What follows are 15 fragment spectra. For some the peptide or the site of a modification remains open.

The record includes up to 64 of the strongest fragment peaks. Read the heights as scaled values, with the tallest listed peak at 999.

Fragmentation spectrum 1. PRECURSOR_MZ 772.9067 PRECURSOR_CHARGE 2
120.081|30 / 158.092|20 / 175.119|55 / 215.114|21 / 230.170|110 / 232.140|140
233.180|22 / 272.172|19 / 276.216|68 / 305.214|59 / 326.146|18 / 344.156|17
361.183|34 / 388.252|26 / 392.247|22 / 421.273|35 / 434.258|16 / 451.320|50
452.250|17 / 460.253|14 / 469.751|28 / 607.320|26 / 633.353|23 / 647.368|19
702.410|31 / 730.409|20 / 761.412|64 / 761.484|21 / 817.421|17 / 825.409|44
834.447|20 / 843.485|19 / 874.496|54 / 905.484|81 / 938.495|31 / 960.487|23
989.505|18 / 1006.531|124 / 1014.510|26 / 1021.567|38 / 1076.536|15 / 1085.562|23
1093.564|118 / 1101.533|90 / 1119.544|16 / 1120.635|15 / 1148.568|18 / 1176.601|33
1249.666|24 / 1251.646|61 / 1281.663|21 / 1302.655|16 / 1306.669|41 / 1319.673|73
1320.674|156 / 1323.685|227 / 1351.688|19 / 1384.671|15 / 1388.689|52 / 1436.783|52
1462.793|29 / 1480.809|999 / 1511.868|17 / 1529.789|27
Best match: (tmtpro)-M(ox)STANLFVEGR, probability 0.99
Calculated monoisotopic mass: 1543.7989 Da
Termini: one end was not made by the enzyme
Assigned peaks: 120.081 (Imm-F); 158.092 (y1-NH3); 175.119 (y1); 215.114 (y2-NH3); 232.140 (y2); 305.214 (tag ion); 344.156 (y3-NH3); 361.183 (y3); 452.250 (b1); 460.253 (y4); 607.320 (y5); 647.368 (b4-CH4SO); 761.412 (b5-CH4SO); 817.421 (y7-NH3); 825.409 (b5); 834.447 (y7); 874.496 (b6-CH4SO); 905.484 (y8); 938.495 (b6); 989.505 (y9-NH3); 1006.531 (y9); 1021.567 (b7-CH4SO); 1076.536 (y10-NH3); 1085.562 (b7); 1093.564 (y10); 1120.635 (b8-CH4SO)

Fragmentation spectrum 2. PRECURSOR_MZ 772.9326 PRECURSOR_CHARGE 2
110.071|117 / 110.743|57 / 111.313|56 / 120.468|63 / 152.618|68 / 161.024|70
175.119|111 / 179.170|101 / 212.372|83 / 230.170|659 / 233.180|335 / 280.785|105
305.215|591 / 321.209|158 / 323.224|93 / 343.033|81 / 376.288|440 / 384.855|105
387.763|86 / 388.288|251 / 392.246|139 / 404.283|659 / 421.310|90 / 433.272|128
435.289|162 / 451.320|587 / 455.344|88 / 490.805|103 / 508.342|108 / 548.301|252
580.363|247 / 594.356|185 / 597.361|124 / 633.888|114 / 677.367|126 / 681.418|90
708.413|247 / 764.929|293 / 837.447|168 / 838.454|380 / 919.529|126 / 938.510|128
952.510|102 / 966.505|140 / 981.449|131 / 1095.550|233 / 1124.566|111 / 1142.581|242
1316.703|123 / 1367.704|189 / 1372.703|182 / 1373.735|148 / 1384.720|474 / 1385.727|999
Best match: (tmtpro)-VW(kyn)NEQEK(tmtpro), probability 0.90
Calculated monoisotopic mass: 1543.8492 Da
Assigned peaks: 305.215 (tag ion); 376.288 (a1); 404.283 (b1); 451.320 (y1); 580.363 (y2); 594.356 (b2); 837.447 (b4); 1124.566 (y6-NH3)

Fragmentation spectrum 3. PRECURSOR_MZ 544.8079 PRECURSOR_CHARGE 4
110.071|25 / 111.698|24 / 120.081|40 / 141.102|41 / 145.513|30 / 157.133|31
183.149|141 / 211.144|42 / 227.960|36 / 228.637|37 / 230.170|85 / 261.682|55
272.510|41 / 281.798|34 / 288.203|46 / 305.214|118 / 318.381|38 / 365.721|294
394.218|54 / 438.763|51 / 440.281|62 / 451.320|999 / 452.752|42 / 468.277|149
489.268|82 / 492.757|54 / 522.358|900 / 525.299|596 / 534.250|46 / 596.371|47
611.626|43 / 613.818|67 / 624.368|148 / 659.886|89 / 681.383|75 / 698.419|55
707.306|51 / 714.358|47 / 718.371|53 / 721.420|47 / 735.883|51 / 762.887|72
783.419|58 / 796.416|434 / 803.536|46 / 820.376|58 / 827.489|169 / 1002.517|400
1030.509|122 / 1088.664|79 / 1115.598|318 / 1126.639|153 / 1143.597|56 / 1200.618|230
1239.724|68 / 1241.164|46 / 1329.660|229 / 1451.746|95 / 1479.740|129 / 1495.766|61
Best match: (tmtpro)-YGVGDPILTEPAIAK(tmtpro) + an aluminium ion in place of three protons (+23.958 Da) (site open), probability 0.90
Assigned peaks: 183.149 (int. PI-CO); 211.144 (int. PI); 261.682 (y2 2+); 305.214 (tag ion); 440.281 (a1); 451.320 (y1); 468.277 (b1); 522.358 (y2); 525.299 (b2); 596.371 (a3); 624.368 (b3); 681.383 (b4); 803.536 (y5); 820.376 (b5); 1002.517 (a7); 1030.509 (b7); 1115.598 (a8); 1143.597 (b8)

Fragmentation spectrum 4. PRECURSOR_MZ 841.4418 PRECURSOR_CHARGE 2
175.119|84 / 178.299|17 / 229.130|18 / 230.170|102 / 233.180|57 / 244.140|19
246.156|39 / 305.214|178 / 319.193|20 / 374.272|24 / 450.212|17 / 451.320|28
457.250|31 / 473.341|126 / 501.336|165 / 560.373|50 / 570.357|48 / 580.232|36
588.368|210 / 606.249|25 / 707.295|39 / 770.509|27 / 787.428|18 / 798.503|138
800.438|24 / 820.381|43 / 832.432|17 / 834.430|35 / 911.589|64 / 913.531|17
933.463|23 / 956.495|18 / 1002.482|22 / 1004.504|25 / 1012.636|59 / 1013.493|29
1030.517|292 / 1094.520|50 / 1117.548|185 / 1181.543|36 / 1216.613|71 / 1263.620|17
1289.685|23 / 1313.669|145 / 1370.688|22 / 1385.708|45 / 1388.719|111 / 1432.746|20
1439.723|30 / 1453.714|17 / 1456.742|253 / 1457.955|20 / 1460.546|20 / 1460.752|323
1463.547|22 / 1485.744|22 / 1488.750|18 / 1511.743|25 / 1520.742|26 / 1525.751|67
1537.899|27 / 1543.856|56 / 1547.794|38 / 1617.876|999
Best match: [+304.2071]-PVSPLLTC[+45.9877]AGM[+15.9949]AR, probability 0.90
Assigned peaks: 175.119 (y1); 229.130 (y2-NH3); 246.156 (y2); 305.214 (tag ion); 374.272 (a1); 450.212 (y4); 457.250 (y5-CH4SO); 473.341 (a2); 501.336 (b2); 560.373 (a3); 570.357 (b3-H2O); 588.368 (b3); 606.249 (y6-CH4SO); 707.295 (y7-CH4SO); 770.509 (a5); 798.503 (b5); 820.381 (y8-CH4SO); 832.432 (parent-H2O 2+); 911.589 (b6); 933.463 (y9-CH4SO); 1012.636 (b7); 1030.517 (y10-CH4SO); 1094.520 (y10); 1117.548 (y11-CH4SO); 1181.543 (y11); 1216.613 (y12-CH4SO); 1289.685 (b10)

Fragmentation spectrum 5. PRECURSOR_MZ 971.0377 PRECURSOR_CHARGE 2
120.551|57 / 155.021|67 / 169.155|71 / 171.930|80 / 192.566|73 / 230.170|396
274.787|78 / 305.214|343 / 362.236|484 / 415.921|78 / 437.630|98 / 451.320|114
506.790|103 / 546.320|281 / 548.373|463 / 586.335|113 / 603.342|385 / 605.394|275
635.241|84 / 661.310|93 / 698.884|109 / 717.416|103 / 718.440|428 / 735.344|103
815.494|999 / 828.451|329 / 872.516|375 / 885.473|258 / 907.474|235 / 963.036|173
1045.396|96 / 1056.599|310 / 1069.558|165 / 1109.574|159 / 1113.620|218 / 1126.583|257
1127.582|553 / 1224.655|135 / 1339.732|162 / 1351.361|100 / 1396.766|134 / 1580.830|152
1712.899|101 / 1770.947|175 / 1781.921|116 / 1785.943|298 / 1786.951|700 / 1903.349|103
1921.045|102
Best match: (tmtpro)-GPSGPQGPSGPP(ox)GPK(tmtpro), probability 0.75
Assigned peaks: 305.214 (tag ion); 362.236 (b1); 451.320 (y1); 546.320 (b3); 548.373 (y2); 603.342 (b4); 605.394 (y3); 718.440 (y4); 815.494 (y5); 828.451 (b6); 872.516 (y6); 885.473 (b7); 1056.599 (y8); 1069.558 (b9); 1113.620 (y9); 1126.583 (b10); 1224.655 (y10-NH3)

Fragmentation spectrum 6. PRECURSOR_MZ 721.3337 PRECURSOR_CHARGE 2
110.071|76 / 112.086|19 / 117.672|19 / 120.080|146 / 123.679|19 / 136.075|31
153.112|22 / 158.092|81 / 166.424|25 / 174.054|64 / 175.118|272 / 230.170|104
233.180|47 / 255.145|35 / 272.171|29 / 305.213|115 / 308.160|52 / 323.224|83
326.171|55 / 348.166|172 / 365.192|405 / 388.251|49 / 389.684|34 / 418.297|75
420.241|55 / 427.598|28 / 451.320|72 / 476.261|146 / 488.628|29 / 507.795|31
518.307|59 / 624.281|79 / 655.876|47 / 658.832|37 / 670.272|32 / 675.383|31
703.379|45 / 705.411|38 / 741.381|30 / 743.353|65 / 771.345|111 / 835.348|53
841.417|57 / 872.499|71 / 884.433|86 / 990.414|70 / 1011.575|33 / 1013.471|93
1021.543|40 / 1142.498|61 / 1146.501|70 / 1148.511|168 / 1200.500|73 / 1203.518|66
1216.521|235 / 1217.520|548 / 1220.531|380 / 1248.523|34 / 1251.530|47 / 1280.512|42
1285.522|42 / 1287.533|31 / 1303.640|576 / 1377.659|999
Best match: [+304.2071]-M[+15.9949]C[+45.9877]SFLEW[+3.9949]R, probability 0.40
Assigned peaks: 112.086 (Imm-R-NH3); 120.080 (Imm-F); 158.092 (y1-NH3); 175.118 (y1); 305.213 (tag ion); 348.166 (y2-NH3); 365.192 (y2); 624.281 (b3-CH4SO); 670.272 (b3-H2O); 771.345 (b4-CH4SO); 835.348 (b4); 841.417 (y6); 884.433 (b5-CH4SO); 990.414 (y7); 1013.471 (b6-CH4SO)

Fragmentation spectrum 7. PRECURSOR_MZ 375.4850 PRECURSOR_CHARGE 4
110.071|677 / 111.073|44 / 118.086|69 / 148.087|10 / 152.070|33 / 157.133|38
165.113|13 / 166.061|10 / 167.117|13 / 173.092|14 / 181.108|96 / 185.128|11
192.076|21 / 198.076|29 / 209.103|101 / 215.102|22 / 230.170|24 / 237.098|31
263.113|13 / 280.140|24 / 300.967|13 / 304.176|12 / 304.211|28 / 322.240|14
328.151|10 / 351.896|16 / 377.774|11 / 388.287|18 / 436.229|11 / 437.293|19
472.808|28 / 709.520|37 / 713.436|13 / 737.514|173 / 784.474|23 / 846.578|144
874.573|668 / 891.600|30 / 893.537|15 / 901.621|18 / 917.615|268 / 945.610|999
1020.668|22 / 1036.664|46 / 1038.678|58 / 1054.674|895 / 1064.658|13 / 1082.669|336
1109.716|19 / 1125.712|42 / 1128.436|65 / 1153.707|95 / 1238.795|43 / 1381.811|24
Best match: (tmtpro)-K(tmtpro)HAHAINV selected as M+1, probability 0.98
Calculated monoisotopic mass: 1496.9073 Da
Assigned peaks: 110.071 (Imm-H); 111.073 (Imm-H M+1); 118.086 (y1); 157.133 (int. AI-CO); 181.108 (int. HA-CO); 185.128 (int. AI); 209.103 (int. HA); 215.102 (y2-NH3); 280.140 (int. AHA); 436.229 (int. HAIN); 709.520 (a1); 737.514 (b1); 846.578 (a2); 874.573 (b2); 917.615 (a3); 945.610 (b3); 1054.674 (a4); 1064.658 (b4-H2O); 1082.669 (b4); 1125.712 (a5); 1153.707 (b5)

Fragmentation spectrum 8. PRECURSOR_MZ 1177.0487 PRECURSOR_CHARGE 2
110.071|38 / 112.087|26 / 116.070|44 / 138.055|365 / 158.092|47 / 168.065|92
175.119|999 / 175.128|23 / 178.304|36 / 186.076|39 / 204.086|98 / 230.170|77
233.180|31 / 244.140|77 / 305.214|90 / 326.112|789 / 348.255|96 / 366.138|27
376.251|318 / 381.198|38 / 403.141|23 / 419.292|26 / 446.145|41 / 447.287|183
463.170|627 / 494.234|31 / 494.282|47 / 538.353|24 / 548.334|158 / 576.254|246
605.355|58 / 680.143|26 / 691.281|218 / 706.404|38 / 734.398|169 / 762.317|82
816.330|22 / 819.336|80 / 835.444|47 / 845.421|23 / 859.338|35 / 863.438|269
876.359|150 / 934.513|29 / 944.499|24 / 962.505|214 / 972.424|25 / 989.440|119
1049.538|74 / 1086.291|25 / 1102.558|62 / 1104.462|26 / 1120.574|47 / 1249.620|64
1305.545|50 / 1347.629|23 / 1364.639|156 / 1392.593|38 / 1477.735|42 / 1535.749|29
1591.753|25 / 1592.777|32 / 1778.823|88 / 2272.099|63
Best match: [+304.2071]-AATGEEVSAEDLGGADLHC[+47.9847]R, probability 0.40
Assigned peaks: 110.071 (Imm-H); 112.087 (Imm-R-NH3); 158.092 (y1-NH3); 175.119 (y1); 305.214 (tag ion); 326.112 (y2); 348.255 (a1); 376.251 (b1); 419.292 (a2); 446.145 (y3-NH3); 447.287 (b2); 463.170 (y3); 548.334 (b3); 576.254 (y4); 605.355 (b4); 691.281 (y5); 706.404 (a5); 734.398 (b5); 762.317 (y6); 819.336 (y7); 835.444 (a6); 845.421 (b6-H2O); 859.338 (y8-NH3); 863.438 (b6); 876.359 (y8); 934.513 (a7); 944.499 (b7-H2O); 962.505 (b7); 972.424 (y9-NH3); 989.440 (y9); 1049.538 (b8); 1102.558 (b9-H2O); 1104.462 (y10); 1120.574 (b9); 1249.620 (b10); 1364.639 (b11); 1477.735 (b12)

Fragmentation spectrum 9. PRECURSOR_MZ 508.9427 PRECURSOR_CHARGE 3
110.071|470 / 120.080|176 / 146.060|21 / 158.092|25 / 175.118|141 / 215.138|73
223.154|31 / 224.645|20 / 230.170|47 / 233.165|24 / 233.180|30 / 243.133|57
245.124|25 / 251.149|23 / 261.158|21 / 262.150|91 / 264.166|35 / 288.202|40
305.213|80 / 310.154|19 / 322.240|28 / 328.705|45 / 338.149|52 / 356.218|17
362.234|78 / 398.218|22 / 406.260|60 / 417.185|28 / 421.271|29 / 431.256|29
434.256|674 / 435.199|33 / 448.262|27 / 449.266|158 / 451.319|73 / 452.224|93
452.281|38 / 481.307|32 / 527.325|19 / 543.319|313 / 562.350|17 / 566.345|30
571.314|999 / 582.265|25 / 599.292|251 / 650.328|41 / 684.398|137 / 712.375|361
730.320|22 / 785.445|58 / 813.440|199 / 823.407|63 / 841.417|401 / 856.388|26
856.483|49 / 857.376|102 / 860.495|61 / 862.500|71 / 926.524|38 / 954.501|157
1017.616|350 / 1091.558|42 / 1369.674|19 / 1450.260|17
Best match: (tmtpro)-EHLELFW(kyn)SR, probability 0.90
Calculated monoisotopic mass: 1523.8057 Da
Assigned peaks: 110.071 (Imm-H); 120.080 (Imm-F); 158.092 (y1-NH3); 175.118 (y1); 215.138 (int. LE-CO); 223.154 (int. HL-CO); 233.165 (int. LF-CO); 243.133 (int. LE); 245.124 (y2-NH3); 251.149 (int. HL); 261.158 (int. LF); 262.150 (y2); 305.213 (tag ion); 310.154 (int. FW(kyn)-CO); 338.149 (int. FW(kyn)); 356.218 (int. LEL); 398.218 (b4-H2O 2+); 406.260 (a1); 434.256 (b1); 435.199 (y3-NH3); 452.224 (y3); 543.319 (a2); 571.314 (b2); 582.265 (y4-NH3); 599.292 (y4); 684.398 (b3); 712.375 (y5); 785.445 (a4); 813.440 (b4); 823.407 (y6-H2O); 841.417 (y6); 926.524 (b5); 954.501 (y7); 1091.558 (y8)

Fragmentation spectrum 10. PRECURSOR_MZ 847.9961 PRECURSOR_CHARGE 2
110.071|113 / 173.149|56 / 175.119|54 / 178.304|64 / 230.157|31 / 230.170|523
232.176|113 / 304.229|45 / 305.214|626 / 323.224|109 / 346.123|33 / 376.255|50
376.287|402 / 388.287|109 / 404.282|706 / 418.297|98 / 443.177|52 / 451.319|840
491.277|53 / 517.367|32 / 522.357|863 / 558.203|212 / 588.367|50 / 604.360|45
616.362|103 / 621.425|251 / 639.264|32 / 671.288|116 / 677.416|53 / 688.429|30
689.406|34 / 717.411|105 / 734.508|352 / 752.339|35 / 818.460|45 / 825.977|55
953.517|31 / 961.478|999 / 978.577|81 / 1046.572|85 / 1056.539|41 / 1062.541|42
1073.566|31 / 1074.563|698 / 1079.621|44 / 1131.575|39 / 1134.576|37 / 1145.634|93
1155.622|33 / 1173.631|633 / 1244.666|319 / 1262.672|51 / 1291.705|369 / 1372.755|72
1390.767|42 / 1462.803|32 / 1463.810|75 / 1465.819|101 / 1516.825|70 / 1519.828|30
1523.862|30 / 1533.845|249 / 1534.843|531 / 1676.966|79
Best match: (tmtpro)-VE(-h2o)TTEDLVAK(tmtpro), probability 0.45; or (tmtpro)-VET(-h2o)TEDLVAK(tmtpro), probability 0.40
Too few site-determining ions to place the modification firmly.
Assigned peaks, assuming the first: 305.214 (tag ion); 346.123 (int. TED); 376.287 (a1); 404.282 (b1); 443.177 (int. E(-h2o)TTE); 451.319 (y1); 522.357 (y2); 588.367 (a3); 616.362 (b3); 621.425 (y3); 717.411 (b4); 734.508 (y4); 961.478 (b6); 978.577 (y6); 1046.572 (a7); 1074.563 (b7); 1079.621 (y7); 1145.634 (a8); 1155.622 (b8-H2O); 1173.631 (b8); 1244.666 (b9); 1291.705 (y9)

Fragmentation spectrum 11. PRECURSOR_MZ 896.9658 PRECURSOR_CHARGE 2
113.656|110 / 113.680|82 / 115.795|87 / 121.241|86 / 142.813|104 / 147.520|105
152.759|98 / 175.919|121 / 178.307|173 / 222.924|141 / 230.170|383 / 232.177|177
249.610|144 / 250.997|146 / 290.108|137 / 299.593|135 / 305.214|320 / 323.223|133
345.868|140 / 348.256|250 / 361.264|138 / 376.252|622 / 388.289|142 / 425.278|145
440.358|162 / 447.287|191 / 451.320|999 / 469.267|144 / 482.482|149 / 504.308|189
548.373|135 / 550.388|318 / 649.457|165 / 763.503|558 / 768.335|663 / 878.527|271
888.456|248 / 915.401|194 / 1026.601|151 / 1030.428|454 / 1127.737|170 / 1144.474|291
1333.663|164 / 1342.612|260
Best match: [+304.2071]-AAGC[+45.9877]DFN[+0.9840]NVVK[+304.2071], probability 0.90
Assigned peaks: 305.214 (tag ion); 348.256 (a1); 376.252 (b1); 447.287 (b2); 451.320 (y1); 504.308 (b3); 550.388 (y2); 649.457 (y3); 763.503 (y4); 768.335 (b5); 878.527 (y5); 888.456 (parent-NH3 2+); 915.401 (b6); 1030.428 (b7); 1144.474 (b8); 1342.612 (b10)

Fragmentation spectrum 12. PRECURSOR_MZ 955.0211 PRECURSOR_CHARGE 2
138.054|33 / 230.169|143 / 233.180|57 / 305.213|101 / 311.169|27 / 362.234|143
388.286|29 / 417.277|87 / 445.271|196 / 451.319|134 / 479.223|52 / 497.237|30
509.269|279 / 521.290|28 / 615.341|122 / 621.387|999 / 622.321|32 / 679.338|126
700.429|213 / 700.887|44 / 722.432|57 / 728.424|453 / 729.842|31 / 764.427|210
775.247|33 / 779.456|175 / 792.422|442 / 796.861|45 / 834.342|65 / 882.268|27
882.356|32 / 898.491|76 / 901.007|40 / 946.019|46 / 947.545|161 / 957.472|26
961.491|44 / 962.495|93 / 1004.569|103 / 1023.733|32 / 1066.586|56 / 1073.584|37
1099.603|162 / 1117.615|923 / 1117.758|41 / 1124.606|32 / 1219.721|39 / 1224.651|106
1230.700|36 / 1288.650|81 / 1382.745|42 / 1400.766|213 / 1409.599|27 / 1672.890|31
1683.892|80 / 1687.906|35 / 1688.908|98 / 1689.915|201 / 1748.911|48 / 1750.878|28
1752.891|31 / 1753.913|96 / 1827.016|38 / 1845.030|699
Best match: (tmtpro)-GM(ox)P(ox)GLP(ox)GPAGTP(ox)GK(tmtpro), probability 0.75
Assigned peaks: 305.213 (tag ion); 362.234 (b1); 445.271 (b2-CH4SO); 451.319 (y1); 497.237 (int. P(ox)GPAGT); 509.269 (b2); 615.341 (b4-CH4SO); 621.387 (y3); 622.321 (b3); 679.338 (b4); 700.887 (y12 2+); 722.432 (y4); 728.424 (b5-CH4SO); 764.427 (a5); 779.456 (y5); 792.422 (b5); 898.491 (b7-CH4SO); 946.019 (parent-H2O 2+); 947.545 (y7); 962.495 (b7); 1004.569 (y8); 1066.586 (b9-CH4SO); 1099.603 (y9-H2O); 1117.615 (y9); 1224.651 (b11-CH4SO); 1230.700 (y10); 1288.650 (b11); 1382.745 (y12-H2O); 1400.766 (y12)

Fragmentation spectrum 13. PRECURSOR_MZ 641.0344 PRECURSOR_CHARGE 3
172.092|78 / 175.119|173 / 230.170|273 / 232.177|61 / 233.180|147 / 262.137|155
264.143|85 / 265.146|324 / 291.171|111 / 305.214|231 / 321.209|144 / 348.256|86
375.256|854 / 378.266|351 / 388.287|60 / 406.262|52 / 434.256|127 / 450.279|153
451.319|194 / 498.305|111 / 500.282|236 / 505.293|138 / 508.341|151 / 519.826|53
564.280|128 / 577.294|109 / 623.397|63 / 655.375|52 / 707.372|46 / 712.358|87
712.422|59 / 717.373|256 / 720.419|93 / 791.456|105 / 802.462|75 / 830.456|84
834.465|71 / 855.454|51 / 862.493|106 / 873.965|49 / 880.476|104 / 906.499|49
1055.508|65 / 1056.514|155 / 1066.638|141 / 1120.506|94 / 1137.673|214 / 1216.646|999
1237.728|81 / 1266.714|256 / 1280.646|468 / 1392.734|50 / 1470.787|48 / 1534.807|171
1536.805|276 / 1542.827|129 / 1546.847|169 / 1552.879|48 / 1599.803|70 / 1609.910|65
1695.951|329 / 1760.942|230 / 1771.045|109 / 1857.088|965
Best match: (tmtpro)-EK(tmtpro)EAAEM(ox)GK(tmtpro), probability 0.90
Calculated monoisotopic mass: 1920.0808 Da
Termini: one end was not made by the enzyme
Assigned peaks: 305.214 (tag ion); 406.262 (a1); 434.256 (b1); 451.319 (y1); 498.305 (b3 2+); 508.341 (y2); 655.375 (y3); 720.419 (y4-CH4SO); 791.456 (y5-CH4SO); 855.454 (y5); 862.493 (y6-CH4SO); 1066.638 (b4); 1137.673 (b5); 1266.714 (b6)

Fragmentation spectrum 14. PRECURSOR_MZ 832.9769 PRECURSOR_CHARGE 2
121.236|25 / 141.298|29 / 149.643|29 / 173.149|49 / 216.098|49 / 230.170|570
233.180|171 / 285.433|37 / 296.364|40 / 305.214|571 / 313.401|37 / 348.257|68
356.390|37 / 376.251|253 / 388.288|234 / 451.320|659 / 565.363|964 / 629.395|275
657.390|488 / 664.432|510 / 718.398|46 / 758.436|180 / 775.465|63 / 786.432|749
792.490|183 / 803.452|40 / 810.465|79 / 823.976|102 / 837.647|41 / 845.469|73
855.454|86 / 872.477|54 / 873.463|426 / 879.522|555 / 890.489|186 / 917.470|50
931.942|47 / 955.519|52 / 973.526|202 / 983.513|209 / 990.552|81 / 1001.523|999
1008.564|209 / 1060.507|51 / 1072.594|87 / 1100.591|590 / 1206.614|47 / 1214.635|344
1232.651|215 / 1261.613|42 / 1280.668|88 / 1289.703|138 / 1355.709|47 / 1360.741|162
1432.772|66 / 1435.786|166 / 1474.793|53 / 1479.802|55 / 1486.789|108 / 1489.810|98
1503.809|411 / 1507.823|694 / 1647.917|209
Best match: (tmtpro)-AD(-h2o)IAESQVNK(tmtpro), probability 0.85
Calculated monoisotopic mass: 1663.9390 Da
Assigned peaks: 216.098 (int. SQ); 305.214 (tag ion); 348.257 (a1); 376.251 (b1); 451.320 (y1); 565.363 (y2); 629.395 (a4); 657.390 (b4); 664.432 (y3); 758.436 (a5); 775.465 (y4-NH3); 786.432 (b5); 792.490 (y4); 823.976 (parent-H2O 2+); 845.469 (a6); 855.454 (b6-H2O); 873.463 (b6); 879.522 (y5); 973.526 (a7); 983.513 (b7-H2O); 990.552 (y6-H2O); 1001.523 (b7); 1008.564 (y6); 1072.594 (a8); 1100.591 (b8); 1214.635 (b9); 1289.703 (y9)

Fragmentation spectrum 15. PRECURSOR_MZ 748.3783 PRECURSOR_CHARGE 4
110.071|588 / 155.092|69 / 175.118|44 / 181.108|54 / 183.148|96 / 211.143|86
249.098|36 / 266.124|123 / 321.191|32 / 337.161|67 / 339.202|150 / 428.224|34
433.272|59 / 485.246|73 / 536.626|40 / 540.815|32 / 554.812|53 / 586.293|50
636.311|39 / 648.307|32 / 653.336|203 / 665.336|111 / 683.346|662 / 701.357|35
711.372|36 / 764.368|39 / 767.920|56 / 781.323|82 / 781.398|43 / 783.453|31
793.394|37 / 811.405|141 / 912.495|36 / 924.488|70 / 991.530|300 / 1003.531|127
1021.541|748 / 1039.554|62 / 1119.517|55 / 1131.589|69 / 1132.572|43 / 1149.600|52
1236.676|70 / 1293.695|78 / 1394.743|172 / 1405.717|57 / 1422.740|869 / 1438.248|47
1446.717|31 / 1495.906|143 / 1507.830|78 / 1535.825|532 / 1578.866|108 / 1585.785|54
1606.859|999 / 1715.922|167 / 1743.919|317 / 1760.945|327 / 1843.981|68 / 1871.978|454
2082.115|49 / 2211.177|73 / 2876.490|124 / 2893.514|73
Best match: (tmtpro)-QGHREPVQGEIAHQPLQPTGPSS(ph)R, probability 0.50; or (tmtpro)-QGHREPVQGEIAHQPLQPTGPS(ph)SR, probability 0.45
Too few site-determining ions to place the modification firmly.
Assigned peaks, assuming the first: 110.071 (Imm-H); 175.118 (y1); 183.148 (int. PL-CO); 211.143 (int. PL); 266.124 (int. HQ); 337.161 (int. AHQ); 339.202 (int. QPL); 428.224 (y4-H3PO4); 433.272 (b1); 485.246 (y5-H3PO4); 554.812 (b7 2+); 586.293 (y6-H3PO4); 683.346 (y7-H3PO4); 781.323 (y7); 783.453 (b4); 811.405 (y8-H3PO4); 912.495 (b5); 924.488 (y9-H3PO4); 991.530 (b6-H2O); 1021.541 (y10-H3PO4); 1119.517 (y10); 1149.600 (y11-H3PO4); 1236.676 (b8); 1293.695 (b9); 1394.743 (a10); 1405.717 (b10-NH3); 1422.740 (b10); 1507.830 (a11); 1535.825 (b11); 1578.866 (a12); 1606.859 (b12); 1715.922 (a13); 1743.919 (b13); 1843.981 (a14); 1871.978 (b14); 2082.115 (b16)

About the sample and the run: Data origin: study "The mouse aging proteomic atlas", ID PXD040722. Taxonomy: Mus musculus. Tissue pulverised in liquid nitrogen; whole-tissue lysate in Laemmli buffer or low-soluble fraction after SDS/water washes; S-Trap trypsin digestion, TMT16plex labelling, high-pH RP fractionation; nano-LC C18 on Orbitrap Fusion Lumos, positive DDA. Peptides were produced with trypsin as the protease. Measured on Orbitrap Fusion Lumos.